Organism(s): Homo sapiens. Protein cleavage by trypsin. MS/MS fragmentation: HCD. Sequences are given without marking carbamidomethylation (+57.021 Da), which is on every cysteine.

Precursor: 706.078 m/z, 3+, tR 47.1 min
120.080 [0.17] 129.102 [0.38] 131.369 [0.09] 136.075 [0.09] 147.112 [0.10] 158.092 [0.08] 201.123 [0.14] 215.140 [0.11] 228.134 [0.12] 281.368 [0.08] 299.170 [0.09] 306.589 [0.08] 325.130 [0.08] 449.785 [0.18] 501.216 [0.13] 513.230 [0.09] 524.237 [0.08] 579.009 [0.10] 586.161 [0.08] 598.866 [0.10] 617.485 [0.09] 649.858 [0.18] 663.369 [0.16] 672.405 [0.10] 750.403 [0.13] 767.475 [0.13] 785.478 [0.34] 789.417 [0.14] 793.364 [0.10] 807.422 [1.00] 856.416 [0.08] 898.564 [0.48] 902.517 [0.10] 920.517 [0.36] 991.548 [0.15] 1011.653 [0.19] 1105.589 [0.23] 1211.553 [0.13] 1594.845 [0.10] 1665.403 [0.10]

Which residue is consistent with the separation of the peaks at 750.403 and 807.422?
The gap amounts to 57.019; the matching residue is glycine (G) at residue mass 57.021.

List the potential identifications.
LKTEVTIIINALGSNTSLTK (prob. 98%)

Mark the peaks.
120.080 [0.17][none] 129.102 [0.38][y1-H2O] 131.369 [0.09][none] 136.075 [0.09][none] 147.112 [0.10][y1] 158.092 [0.08][none] 201.123 [0.14][int. VT] 215.140 [0.11][int. TI] 228.134 [0.12][int. IN] 281.368 [0.08][none] 299.170 [0.09][int. INA] 306.589 [0.08][none] 325.130 [0.08][none] 449.785 [0.18][b8++] 501.216 [0.13][none] 513.230 [0.09][none] 524.237 [0.08][none] 579.009 [0.10][none] 586.161 [0.08][none] 598.866 [0.10][b11++] 617.485 [0.09][none] 649.858 [0.18][none] 663.369 [0.16][y6] 672.405 [0.10][none] 750.403 [0.13][y7] 767.475 [0.13][b7-H2O] 785.478 [0.34][b7] 789.417 [0.14][y8-H2O] 793.364 [0.10][none] 807.422 [1.00][y8] 856.416 [0.08][none] 898.564 [0.48][b8] 902.517 [0.10][none] 920.517 [0.36][y9] 991.548 [0.15][y10] 1011.653 [0.19][b9] 1105.589 [0.23][y11] 1211.553 [0.13][none] 1594.845 [0.10][none] 1665.403 [0.10][none]

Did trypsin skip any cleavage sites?
1 (after K2).

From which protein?
F-actin-uncapping protein LRRC16A (CARMIL1, Q5VZK9), residues 556 to 575.

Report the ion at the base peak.
The ion at m/z 807.422 is y8, corresponding to the last 8 residues (GSNTSLTK), charge 1+.

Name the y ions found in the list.
y1, y6, y7, y8, y9, y10 and y11.